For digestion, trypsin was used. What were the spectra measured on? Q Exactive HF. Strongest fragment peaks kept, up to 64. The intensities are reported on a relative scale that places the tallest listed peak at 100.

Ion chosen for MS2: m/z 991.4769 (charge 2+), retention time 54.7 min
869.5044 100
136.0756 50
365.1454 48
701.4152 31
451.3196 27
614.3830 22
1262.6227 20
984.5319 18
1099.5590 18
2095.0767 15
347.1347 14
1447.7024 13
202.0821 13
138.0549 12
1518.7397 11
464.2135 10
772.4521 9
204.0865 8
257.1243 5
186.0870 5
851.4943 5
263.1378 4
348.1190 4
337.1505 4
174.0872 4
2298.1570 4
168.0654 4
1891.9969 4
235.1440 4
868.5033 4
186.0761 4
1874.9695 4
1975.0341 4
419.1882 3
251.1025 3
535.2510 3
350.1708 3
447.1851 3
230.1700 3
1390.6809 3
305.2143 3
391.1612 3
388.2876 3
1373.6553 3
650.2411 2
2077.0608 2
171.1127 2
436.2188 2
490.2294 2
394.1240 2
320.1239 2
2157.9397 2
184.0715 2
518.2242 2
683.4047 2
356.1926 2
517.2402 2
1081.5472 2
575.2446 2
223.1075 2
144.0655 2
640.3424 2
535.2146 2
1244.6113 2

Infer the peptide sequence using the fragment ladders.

The 2+ precursor at m/z 991.4769 corresponds to a neutral mass of 1980.939 Da.

y series, reading in from the C-terminus, initial value water plus a proton (19.018):
y1 451.3196: +432.3018 = K(+304.21)
y2 614.3830: +163.0634 = Y
y3 701.4152: +87.0322 = S
y4 772.4521: +71.0369 = A
y5 869.5044: +97.0523 = P
y6 984.5319: +115.0275 = D
y7 1099.5590: +115.0271 = D
y8 1262.6227: +163.0637 = Y
y9 1390.6809: +128.0582 = Q
y10 1447.7024: +57.0215 = G
y11 1518.7397: +71.0373 = A
Step from the final y ion to the whole peptide (MH+): 463.21 = residues not identified by this step

Starting from a proton (1.007), the b series reads from the N-terminus:
b2 202.0821: +201.0748 = possibly N + S
b3 365.1454: +163.0633 = Y
b4 464.2135: +99.0681 = V
b5 535.2510: +71.0375 = A

These steps get as far as [201.0748 Da]YVAGQYDDPASYK(+304.21), leaving the gaps open.

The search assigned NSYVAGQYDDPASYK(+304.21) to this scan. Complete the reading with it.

201.0748 = NS (calculated 201.075)
Calculated mass 1980.939 Da; observed 1980.939 Da.

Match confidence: very strong
Peak assignments:
ion	m/z
y1	451.3196
y2	614.3830
y3	701.4152
y4	772.4521
y5	869.5044
y6	984.5319
y7	1099.5590
y8	1262.6227
y9	1390.6809
y10	1447.7024
y11	1518.7397
b2	202.0821
b3	365.1454
b4	464.2135
b5	535.2510
y3-H2O	683.4047
y5-H2O	851.4943
y7-H2O	1081.5472
y8-H2O	1244.6113
y9-NH3	1373.6553
b2-H2O	184.0715
b3-H2O	347.1347
b3-NH3	348.1190
b4-NH3	447.1851
b5-H2O	517.2402
b5-NH3	518.2242
b6-NH3	575.2446
a2	174.0872
a3	337.1505
a4	436.2188
VA internal	171.1127
GQ internal	186.0870
SY-CO internal	223.1075
YV-CO internal	235.1440
SY internal	251.1025
AGQ internal	257.1243
YV internal	263.1378
SYV internal	350.1708
VAGQ internal	356.1926
YDD internal	394.1240
immonium Y	136.0756
cleaved tag	305.2143